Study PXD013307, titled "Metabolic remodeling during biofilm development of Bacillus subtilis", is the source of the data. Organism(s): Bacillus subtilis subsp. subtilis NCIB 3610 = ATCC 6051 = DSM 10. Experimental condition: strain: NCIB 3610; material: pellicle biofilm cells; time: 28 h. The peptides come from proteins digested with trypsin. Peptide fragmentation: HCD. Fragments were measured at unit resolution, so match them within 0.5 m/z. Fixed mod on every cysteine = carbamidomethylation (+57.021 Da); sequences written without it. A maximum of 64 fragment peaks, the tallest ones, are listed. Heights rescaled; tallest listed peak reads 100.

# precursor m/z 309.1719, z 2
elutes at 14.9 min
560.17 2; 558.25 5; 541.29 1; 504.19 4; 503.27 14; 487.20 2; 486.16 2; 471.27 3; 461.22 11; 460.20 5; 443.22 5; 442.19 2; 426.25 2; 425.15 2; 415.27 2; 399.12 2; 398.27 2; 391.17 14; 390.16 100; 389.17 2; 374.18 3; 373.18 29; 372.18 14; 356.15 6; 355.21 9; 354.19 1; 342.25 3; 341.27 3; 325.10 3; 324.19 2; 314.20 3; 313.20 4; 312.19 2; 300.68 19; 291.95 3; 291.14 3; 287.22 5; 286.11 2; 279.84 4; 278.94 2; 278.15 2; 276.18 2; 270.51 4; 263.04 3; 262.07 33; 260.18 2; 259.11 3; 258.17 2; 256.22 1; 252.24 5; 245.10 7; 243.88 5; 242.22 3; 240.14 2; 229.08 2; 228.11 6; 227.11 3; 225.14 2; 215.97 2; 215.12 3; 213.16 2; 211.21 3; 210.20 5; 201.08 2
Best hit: GGLGASR
Estimated probability: 60%
Alternative assignments: GLGGASR (confidence 15%)
Measured neutral mass: 616.329 Da
Peaks accounted for, taking the likeliest candidate: 390.16 -> y4, 262.07 -> y2, 373.18 -> y4-NH3, 391.17 -> y4 isotope, 372.18 -> y4-H2O, 503.27 -> y5, 245.10 -> y2-NH3, 228.11 -> b3, 443.22 -> b6, 504.19 -> y5 isotope, 374.18 -> y4-NH3 isotope